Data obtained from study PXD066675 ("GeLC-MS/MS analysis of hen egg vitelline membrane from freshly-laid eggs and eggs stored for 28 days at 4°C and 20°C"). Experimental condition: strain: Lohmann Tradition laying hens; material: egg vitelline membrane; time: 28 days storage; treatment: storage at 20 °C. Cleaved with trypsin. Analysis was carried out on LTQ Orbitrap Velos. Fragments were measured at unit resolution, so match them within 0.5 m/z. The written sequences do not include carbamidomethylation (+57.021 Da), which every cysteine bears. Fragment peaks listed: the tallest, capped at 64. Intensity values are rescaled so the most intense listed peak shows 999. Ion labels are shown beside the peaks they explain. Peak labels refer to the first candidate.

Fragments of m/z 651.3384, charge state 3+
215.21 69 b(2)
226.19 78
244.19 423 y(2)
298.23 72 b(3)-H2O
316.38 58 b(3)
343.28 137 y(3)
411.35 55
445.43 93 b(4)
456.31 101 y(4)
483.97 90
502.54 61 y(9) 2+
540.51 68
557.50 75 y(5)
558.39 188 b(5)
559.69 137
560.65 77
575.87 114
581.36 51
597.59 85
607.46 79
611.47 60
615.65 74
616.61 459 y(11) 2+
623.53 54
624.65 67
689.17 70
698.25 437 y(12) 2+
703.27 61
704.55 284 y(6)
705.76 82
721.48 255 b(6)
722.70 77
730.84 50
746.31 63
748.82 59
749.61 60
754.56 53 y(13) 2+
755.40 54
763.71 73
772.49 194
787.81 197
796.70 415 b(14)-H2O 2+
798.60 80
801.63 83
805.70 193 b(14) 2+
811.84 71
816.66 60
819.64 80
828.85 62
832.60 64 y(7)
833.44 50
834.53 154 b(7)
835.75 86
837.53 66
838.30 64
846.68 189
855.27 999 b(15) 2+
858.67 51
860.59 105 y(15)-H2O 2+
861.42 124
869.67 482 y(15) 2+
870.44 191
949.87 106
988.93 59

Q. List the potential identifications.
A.
#1 DVTELYLDGNQFTLVPK 99%

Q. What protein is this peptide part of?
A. Slit homolog 2 protein (SLIT2, A0A8V0Y6V4), residues 750 to 766 (not unique: other genes encoding it, 2).